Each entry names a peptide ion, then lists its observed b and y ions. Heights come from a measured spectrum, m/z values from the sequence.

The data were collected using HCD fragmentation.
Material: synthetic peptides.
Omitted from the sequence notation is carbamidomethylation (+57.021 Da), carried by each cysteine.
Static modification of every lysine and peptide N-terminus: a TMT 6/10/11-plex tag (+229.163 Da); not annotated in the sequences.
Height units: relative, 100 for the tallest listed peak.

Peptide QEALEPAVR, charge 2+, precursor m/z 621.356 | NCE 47
175.119 -> I=91 "y1"
274.187 -> I=8 "y2"
358.229 -> I=28 "b1"
442.277 -> I=100 "y4"
487.271 -> I=62 "b2"
558.308 -> I=82 "b3"
571.320 -> I=5 "y5"
671.393 -> I=48 "b4"
755.441 -> I=13 "y7"
800.435 -> I=46 "b5"
884.484 -> I=9 "y8"
897.488 -> I=5 "b6"

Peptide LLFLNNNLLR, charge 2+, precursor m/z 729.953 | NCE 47
175.119 -> I=92 "y1"
288.203 -> I=12 "y2"
343.254 -> I=100 "b1"
401.287 -> I=10 "y3"
456.338 -> I=91 "b2"
515.330 -> I=8 "y4"
603.407 -> I=91 "b3"
629.373 -> I=9 "y5"
716.491 -> I=34 "b4"
743.416 -> I=8 "y6"
830.534 -> I=30 "b5"
856.500 -> I=8 "y7"
944.577 -> I=12 "b6"
1003.568 -> I=9 "y8"
1058.620 -> I=5 "b7"
1116.652 -> I=9 "y9"

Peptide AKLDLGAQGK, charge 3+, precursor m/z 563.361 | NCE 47
217.152 -> I=1 "y2++"
301.207 -> I=23 "b1"
329.736 -> I=13 "b2++"
376.276 -> I=19 "y1"
386.278 -> I=6 "b3++"
433.297 -> I=43 "y2"
443.792 -> I=100 "b4++"
500.334 -> I=15 "b5++"
528.845 -> I=19 "b6++"
561.356 -> I=19 "y3"
564.363 -> I=5 "b7++"
628.392 -> I=2 "b8++"
632.393 -> I=10 "y4"
658.465 -> I=11 "b2"
689.414 -> I=25 "y5"
771.549 -> I=4 "b3"
802.498 -> I=18 "y6"
886.576 -> I=23 "b4"
917.525 -> I=6 "y7"
999.660 -> I=4 "b5"
1030.609 -> I=5 "y8"
1056.682 -> I=8 "b6"
1127.719 -> I=2 "b7"

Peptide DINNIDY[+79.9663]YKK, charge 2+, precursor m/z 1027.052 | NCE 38
345.197 -> I=100 "b1"
376.276 -> I=38 "y1"
458.281 -> I=27 "b2"
572.324 -> I=28 "b3"
627.830 -> I=2 "y5++"
684.372 -> I=4 "y6++"
686.367 -> I=34 "b4"
733.534 -> I=18 "y2"
741.394 -> I=3 "y7++"
798.415 -> I=4 "y8++"
799.451 -> I=21 "b5"
839.418 -> I=3 "b9++"
854.957 -> I=7 "y9++"
914.478 -> I=34 "b6"
1139.627 -> I=14 "y4"
1254.654 -> I=6 "y5"
1320.571 -> I=2 "b8"
1367.738 -> I=2 "y6"
1481.781 -> I=2 "y7"
1595.823 -> I=1 "y8"

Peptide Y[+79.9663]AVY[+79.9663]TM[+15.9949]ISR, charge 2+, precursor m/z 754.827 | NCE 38
175.119 -> I=100 "y1"
262.151 -> I=69 "y2"
375.235 -> I=26 "y3"
473.200 -> I=75 "b1"
522.270 -> I=6 "y4"
544.237 -> I=45 "b2"
623.318 -> I=4 "y5"
643.305 -> I=63 "b3"
886.335 -> I=26 "b4"
987.383 -> I=19 "b5"
1036.453 -> I=5 "y8"
1134.418 -> I=5 "b6"

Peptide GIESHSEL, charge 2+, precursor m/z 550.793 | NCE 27
132.102 -> I=1 "y1"
261.145 -> I=2 "y2"
348.177 -> I=7 "y3"
377.208 -> I=38 "b5++"
400.276 -> I=2 "b2"
420.724 -> I=58 "b6++"
485.246 -> I=100 "b7++"
529.318 -> I=14 "b3"
572.267 -> I=7 "y5"
616.350 -> I=17 "b4"
753.409 -> I=16 "b5"
840.441 -> I=4 "b6"